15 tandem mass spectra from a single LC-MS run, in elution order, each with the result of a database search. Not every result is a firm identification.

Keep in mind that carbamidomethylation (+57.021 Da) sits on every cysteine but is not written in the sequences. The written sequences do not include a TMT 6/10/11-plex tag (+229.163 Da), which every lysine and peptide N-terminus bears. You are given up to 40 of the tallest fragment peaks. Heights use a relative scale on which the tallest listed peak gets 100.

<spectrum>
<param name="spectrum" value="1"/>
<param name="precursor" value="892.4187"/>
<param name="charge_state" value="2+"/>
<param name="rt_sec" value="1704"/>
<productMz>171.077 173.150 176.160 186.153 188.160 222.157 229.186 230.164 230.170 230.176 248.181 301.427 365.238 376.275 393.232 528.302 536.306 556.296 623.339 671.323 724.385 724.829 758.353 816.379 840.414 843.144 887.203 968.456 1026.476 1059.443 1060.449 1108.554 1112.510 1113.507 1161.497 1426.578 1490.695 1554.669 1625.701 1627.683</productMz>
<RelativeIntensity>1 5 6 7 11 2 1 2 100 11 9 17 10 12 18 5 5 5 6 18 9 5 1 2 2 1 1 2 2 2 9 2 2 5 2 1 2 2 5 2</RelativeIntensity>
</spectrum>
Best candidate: YYDSGEDTSCK as its M+1 isotope
How sure: 0.99
Peak labels:
intact tag 230.170
a1 365.238
y1 376.275
b1 393.232
a2 528.302
y2 536.306
b2 556.296
y3 623.339
b3 671.323
y4 724.385
b4 758.353
y6 968.456
b7 1059.443
b7 isotope 1060.449
y8 1112.510
y8 isotope 1113.507

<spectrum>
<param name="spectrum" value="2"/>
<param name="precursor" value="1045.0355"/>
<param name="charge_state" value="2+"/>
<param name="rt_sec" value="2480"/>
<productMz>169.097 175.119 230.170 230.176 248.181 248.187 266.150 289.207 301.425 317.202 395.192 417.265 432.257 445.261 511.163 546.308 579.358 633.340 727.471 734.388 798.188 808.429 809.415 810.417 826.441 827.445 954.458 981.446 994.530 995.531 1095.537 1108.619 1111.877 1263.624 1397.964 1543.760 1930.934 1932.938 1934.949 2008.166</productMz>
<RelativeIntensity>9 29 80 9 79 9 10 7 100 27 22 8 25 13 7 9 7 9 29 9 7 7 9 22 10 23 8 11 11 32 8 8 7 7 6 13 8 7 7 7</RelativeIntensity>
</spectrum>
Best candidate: SQTSTSCLPAPPAESVAR as its M+1 isotope
How sure: 0.99
Peak labels:
y1 175.119
intact tag 230.170
internal-PAP 266.150
a1 289.207
b1 317.202
internal-PPAE 395.192
a2 417.265
y4 432.257
b2 445.261
b3 546.308
b4 633.340
b5 734.388
y8-H2O 808.429
y8-NH3 809.415
y8-NH3 isotope 810.417
y8 826.441
y8 isotope 827.445
b7 981.446
y10 994.530
y10 isotope 995.531

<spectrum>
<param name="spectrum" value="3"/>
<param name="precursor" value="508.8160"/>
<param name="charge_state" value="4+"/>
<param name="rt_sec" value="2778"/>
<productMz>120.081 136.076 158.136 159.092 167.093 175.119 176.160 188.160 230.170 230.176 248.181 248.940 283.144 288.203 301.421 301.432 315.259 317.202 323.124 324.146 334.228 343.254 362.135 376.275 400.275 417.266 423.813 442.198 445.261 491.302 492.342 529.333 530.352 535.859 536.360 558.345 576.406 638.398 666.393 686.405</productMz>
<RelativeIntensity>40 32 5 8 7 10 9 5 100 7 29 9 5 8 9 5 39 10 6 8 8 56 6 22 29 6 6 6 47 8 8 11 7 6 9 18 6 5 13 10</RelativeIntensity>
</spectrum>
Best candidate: SQLQQFSHIKK as its M+1 isotope
How sure: 0.99
Peak labels:
F immonium 120.081
intact tag 230.170
b1 317.202
y1 376.275
a2 417.266
y3 2+ 423.813
b2 445.261
y4 2+ 492.342
a3 530.352
y5 2+ 535.859
y5 2+ isotope 536.360
b3 558.345
b4 686.405

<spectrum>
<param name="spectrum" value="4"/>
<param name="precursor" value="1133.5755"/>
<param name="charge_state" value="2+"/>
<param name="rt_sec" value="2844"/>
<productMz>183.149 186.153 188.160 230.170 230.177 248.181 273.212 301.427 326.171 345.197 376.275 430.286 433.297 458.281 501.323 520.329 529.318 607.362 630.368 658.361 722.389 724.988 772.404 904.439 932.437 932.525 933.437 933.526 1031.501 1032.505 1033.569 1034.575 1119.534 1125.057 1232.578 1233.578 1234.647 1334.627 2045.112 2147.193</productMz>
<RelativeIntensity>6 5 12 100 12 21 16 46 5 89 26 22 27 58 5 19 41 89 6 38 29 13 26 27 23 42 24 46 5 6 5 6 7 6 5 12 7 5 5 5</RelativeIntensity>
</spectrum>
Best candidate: DLAENCVSNTPIDSSGK as its M+1 isotope
How sure: 0.98
Peak labels:
intact tag 230.170
internal-PID 326.171
b1 345.197
y1 376.275
a2 430.286
y2 433.297
b2 458.281
a3 501.323
y3 520.329
b3 529.318
y4 607.362
a4 630.368
b4 658.361
y5 722.389
b5 772.404
y15 2+ 904.439
b6 932.437
y7 932.525
b6 isotope 933.437
y7 isotope 933.526
b7 1031.501
b7 isotope 1032.505
y8 1033.569
y8 isotope 1034.575
b9 1232.578
b9 isotope 1233.578
y10 1234.647

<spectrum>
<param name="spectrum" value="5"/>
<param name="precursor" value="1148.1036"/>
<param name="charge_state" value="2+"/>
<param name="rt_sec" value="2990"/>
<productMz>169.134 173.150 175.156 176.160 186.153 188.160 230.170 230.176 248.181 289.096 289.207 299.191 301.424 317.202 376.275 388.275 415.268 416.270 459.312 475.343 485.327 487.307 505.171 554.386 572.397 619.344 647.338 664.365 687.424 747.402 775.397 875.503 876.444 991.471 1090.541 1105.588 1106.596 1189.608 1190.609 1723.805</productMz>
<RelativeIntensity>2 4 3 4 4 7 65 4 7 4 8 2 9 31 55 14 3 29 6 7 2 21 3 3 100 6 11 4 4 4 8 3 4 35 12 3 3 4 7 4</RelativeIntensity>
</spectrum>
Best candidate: SVACQTDVVTESTDPVK as its M+1 isotope
How sure: 0.99
Peak labels:
intact tag 230.170
internal-CQ 289.096
a1 289.207
b1 317.202
y1 376.275
a2 388.275
b2 416.270
a3 459.312
y2 475.343
b3 487.307
internal-CQTD 505.171
y3-H2O 554.386
y3 572.397
a4 619.344
b4 647.338
y4 687.424
a5 747.402
b5 775.397
y6 875.503
b6 876.444
b7 991.471
b8 1090.541
y8 1105.588
y8 isotope 1106.596
b9 1189.608
b9 isotope 1190.609

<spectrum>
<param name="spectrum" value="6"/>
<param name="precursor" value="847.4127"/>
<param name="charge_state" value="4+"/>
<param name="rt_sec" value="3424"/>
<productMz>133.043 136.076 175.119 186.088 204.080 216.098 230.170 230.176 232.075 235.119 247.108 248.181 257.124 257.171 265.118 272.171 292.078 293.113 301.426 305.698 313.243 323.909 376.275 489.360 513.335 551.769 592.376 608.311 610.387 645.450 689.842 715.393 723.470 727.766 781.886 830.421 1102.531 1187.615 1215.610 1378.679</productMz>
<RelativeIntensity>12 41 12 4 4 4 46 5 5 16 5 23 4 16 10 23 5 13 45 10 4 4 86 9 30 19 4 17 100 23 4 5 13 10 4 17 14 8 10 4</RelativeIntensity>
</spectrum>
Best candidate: AREEN(+0.98)GSQLYTTNMCAGQYEELPHK as its M+1 isotope
How sure: 0.90
Peak labels:
C(cam) immonium 133.043
Y immonium 136.076
internal-GQ 186.088
internal-CA-CO 204.080
internal-SQ 216.098
intact tag 230.170
internal-CA 232.075
internal-PH 235.119
internal-YT-H2O 247.108
internal-AGQ 257.124
y2 2+ 257.171
internal-YT 265.118
internal-MC 292.078
internal-YE 293.113
y3 2+ 305.698
y1 376.275
y2 513.335
b8 2+ 551.769
y3-H2O 592.376
b9 2+ 608.311
y3 610.387
b10 2+ 689.842
b4 715.393
y4 723.470
b12-H2O 2+ 781.886
b5 830.421
b8 1102.531
a9 1187.615
b9 1215.610
b10 1378.679

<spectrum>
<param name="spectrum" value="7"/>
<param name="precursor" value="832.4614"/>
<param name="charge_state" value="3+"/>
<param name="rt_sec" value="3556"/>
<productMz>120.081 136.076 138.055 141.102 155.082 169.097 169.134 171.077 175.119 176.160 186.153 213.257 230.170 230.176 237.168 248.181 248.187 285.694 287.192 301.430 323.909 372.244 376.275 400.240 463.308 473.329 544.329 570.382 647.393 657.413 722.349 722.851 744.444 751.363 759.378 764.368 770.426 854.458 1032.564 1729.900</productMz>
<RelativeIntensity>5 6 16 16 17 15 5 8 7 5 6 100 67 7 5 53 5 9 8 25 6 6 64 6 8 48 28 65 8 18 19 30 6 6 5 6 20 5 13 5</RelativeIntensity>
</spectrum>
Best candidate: GAELRDAEEQDTVLPAPPK as its M+1 isotope
How sure: 0.65
Peak labels:
intact tag 230.170
y2 2+ 237.168
y3 2+ 285.694
b1 287.192
y1 376.275
y2 473.329
y3 570.382
b11 2+ 722.349
b11 2+ isotope 722.851
b6-NH3 854.458

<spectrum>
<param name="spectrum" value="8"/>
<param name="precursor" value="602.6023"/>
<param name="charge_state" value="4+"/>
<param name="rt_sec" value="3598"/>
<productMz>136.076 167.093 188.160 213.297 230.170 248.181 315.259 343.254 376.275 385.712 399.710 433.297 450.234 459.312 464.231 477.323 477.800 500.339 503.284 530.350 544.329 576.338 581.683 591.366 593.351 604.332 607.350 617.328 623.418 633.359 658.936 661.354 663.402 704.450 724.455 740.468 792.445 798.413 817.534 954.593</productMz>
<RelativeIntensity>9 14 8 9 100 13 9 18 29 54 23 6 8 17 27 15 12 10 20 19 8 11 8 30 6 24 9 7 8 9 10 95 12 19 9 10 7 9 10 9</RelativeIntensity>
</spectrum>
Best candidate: LCTGHEYAAKIINTK as its M+1 isotope
How sure: 0.99
Peak labels:
Y immonium 136.076
intact tag 230.170
a1 315.259
b1 343.254
y1 376.275
b5 2+ 399.710
y2-H2O 459.312
b6 2+ 464.231
y2 477.323
internal-AAK 500.339
b2 503.284
a3 576.338
y3 591.366
b3 604.332
y7 2+ 623.418
a4 633.359
y8 2+ 658.936
b4 661.354
internal-YAAK 663.402
y4 704.450
y9 2+ 740.468
b5 798.413
y5 817.534

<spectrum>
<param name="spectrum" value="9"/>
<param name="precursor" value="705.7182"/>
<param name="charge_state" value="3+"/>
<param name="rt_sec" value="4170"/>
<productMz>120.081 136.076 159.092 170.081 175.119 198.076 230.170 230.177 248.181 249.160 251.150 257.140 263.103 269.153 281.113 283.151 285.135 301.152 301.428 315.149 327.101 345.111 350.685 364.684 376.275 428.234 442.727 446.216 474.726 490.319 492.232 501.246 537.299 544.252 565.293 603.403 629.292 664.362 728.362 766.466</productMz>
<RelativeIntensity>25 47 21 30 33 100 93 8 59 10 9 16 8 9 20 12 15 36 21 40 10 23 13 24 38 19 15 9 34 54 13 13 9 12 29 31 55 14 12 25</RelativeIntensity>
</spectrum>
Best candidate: M(+15.99)DHVYGLSTVYLNK as its M+1 isotope
How sure: 0.99
Peak labels:
Y immonium 136.076
intact tag 230.170
b3 2+ 315.149
b4 2+ 364.684
y1 376.275
b2-CH4SO 428.234
b5 2+ 446.216
b6 2+ 474.726
y2 490.319
b2 492.232
b3-CH4SO 565.293
y3 603.403
b3 629.292
b4-CH4SO 664.362
b4 728.362
y4 766.466

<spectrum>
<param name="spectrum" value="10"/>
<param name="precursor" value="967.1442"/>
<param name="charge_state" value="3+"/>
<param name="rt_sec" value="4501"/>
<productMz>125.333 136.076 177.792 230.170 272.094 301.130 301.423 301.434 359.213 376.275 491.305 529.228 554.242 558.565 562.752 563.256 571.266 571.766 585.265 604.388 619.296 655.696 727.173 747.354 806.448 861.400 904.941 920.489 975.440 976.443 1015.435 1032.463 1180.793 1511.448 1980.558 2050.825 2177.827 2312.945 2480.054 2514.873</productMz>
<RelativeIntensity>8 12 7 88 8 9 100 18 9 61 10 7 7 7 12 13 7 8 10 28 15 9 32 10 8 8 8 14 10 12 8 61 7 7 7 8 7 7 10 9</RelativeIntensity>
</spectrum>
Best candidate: EMEQNNGHYFDTAIVNSDLDK as its M+1 isotope
How sure: 0.99
Peak labels:
Y immonium 136.076
intact tag 230.170
b1 359.213
y1 376.275
y2 491.305
b8 2+ 585.265
y3 604.388
b3 619.296
b4 747.354
y5 806.448
b5 861.400
y6 920.489
b6 975.440
b6 isotope 976.443
b7-NH3 1015.435
b7 1032.463

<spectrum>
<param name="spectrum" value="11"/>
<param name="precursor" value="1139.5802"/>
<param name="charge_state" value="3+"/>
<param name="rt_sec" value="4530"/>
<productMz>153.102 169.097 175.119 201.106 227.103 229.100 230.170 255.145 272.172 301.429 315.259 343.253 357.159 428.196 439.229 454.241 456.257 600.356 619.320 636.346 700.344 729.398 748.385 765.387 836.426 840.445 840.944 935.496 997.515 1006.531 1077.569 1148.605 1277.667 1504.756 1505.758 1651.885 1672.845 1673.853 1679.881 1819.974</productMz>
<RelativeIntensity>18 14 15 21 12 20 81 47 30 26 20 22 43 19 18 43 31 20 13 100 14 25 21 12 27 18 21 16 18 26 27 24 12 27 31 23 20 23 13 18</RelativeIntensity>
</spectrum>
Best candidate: LGAEEERPGTPELAPAPMQAAAVAEPM(+15.99)PSPR as its M+1 isotope
How sure: 0.60
Lower-ranked matches: LGAEEERPGTPELAPAPMQAAAVAEP(+15.99)MPSPR as its M+1 isotope (confidence 0.25)
Peak labels (first sequence):
y1 175.119
intact tag 230.170
y2-NH3 255.145
y2 272.172
a1 315.259
b1 343.253
internal-PMQ 357.159
internal-APMQ 428.196
y4-NH3 439.229
y4 456.257
b4 600.356
y6-CH4SO 636.346
y6 700.344
b5 729.398
b12 2+ 748.385
y7-CH4SO 765.387
y8-CH4SO 836.426
b14 2+ 840.445
b14 2+ isotope 840.944
y9-CH4SO 935.496
b7-NH3 997.515
y10-CH4SO 1006.531
y11-CH4SO 1077.569
y12-CH4SO 1148.605
y15-CH4SO 1504.756
y15-CH4SO isotope 1505.758
a14 1651.885
y17-CH4SO 1672.845
y17-CH4SO isotope 1673.853
b14 1679.881

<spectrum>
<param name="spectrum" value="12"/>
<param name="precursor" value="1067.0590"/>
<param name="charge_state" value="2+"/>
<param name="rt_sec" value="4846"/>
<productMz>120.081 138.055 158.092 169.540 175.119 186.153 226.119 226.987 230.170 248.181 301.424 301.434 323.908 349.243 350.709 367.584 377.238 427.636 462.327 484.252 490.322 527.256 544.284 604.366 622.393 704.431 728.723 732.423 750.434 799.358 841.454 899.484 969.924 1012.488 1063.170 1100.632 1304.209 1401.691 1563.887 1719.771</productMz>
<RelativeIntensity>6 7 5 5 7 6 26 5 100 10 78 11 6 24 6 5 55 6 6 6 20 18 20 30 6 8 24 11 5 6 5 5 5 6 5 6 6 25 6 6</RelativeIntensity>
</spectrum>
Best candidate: FLNQPSLAWSSQPQSGR as its M+1 isotope
How sure: 0.75
Lower-ranked matches: FLNQPSLAWSSQ(+0.98)PQSGR (confidence 0.15)
Peak labels (first sequence):
F immonium 120.081
y1-NH3 158.092
y1 175.119
intact tag 230.170
a1 349.243
b1 377.238
a2 462.327
b2 490.322
y5-NH3 527.256
y5 544.284
b3 604.366
a4 704.431
b4 732.423
b6-NH3 899.484
b8 1100.632

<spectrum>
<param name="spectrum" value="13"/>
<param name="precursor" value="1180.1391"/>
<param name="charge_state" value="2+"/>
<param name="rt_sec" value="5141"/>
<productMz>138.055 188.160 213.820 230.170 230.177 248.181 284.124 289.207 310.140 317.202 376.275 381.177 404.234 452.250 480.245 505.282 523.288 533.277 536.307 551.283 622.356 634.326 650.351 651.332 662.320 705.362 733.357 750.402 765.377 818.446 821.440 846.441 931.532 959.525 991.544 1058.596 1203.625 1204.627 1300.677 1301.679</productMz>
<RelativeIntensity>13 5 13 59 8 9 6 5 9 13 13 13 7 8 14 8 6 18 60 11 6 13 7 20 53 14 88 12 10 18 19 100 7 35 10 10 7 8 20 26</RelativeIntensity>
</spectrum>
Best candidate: SSEEALIVPPDAVAVDCK as its M+1 isotope
How sure: 0.99
Peak labels:
intact tag 230.170
internal-PDA 284.124
a1 289.207
internal-PPD 310.140
b1 317.202
y1 376.275
internal-PPDA 381.177
b2 404.234
internal-PPDAV 480.245
a3 505.282
b3 533.277
y2 536.307
internal-PPDAVA 551.283
a4 634.326
y3 651.332
b4 662.320
a5 705.362
b5 733.357
y4 750.402
a6 818.446
y5 821.440
b6 846.441
a7 931.532
b7 959.525
y7 991.544
b8 1058.596
y9 1203.625
y9 isotope 1204.627
y10 1300.677
y10 isotope 1301.679

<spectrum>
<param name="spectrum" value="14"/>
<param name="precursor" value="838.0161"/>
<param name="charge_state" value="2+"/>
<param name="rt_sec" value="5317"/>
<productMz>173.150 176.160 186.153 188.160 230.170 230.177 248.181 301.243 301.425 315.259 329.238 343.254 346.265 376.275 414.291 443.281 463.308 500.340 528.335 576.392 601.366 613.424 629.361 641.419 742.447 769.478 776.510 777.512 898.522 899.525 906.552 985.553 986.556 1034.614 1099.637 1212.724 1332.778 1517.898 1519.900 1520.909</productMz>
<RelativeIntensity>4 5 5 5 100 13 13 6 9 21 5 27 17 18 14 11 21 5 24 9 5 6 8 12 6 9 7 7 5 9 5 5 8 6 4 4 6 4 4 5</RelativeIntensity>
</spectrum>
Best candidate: IANLQESLLSK as its M+1 isotope
How sure: 0.99
Peak labels:
intact tag 230.170
a1 315.259
b1 343.254
y1 376.275
b2 414.291
y2 463.308
a3 500.340
b3 528.335
y3 576.392
a4 613.424
b4 641.419
b5 769.478
y5 776.510
y5 isotope 777.512
b6 898.522
b6 isotope 899.525
b7 985.553
b7 isotope 986.556

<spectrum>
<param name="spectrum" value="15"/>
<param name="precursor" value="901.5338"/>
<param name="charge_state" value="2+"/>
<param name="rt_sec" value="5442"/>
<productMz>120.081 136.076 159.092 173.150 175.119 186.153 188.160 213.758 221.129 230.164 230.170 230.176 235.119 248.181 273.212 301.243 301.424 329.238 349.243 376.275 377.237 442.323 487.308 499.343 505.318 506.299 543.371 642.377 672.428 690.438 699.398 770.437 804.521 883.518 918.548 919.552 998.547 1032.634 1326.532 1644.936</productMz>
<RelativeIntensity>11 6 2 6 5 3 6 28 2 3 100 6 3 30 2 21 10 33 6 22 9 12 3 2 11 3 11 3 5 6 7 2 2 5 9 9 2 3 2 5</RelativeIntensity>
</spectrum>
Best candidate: VITFIDLAGHEK as its M+1 isotope
How sure: 0.99
Peak labels:
F immonium 120.081
intact tag 230.170
a1 301.243
b1 329.238
y1 376.275
b2 442.323
y2-H2O 487.308
y2 505.318
b3 543.371
y3 642.377
b4-H2O 672.428
b4 690.438
y4 699.398
y5 770.437
y6 883.518
b6 918.548
b6 isotope 919.552
y7 998.547

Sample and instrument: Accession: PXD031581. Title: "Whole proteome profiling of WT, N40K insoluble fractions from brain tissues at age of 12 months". The specimen is from Mus musculus. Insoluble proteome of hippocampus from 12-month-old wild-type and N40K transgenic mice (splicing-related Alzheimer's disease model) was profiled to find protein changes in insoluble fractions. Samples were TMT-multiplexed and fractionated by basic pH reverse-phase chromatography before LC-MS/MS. Digestion was done with trypsin. The spectra come from Q Exactive HF, and fragmentation was by HCD.